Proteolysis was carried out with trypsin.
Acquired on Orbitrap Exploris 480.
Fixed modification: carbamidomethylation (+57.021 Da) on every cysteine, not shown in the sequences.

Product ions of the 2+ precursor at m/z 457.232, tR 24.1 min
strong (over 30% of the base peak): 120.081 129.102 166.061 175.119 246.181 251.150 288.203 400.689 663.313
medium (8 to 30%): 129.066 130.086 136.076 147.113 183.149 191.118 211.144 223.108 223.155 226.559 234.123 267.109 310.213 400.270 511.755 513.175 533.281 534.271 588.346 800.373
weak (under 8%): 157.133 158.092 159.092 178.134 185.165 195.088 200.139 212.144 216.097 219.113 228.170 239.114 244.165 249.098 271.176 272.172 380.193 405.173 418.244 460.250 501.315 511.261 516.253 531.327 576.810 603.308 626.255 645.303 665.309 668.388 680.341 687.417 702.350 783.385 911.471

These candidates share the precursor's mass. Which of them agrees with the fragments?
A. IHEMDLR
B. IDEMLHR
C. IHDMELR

Option A: IHEMDLR.

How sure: 99%
Explained peaks:
158.09  y1-NH3
175.12  y1
223.16  a2
251.15  b2
271.18  y2-NH3
288.20  y2
380.19  b3
400.69  y6(2+)
513.18  HEMD internal
534.27  y4
626.26  b5
645.30  y5-H2O
663.31  y5
800.37  y6
Likely interfering peptide: KFQEFVSTPRK, 3+, precursor 456.25. Ions: y1 147.11, y3 400.27, y4 501.32, y5 588.35, b5 680.34, y6 687.42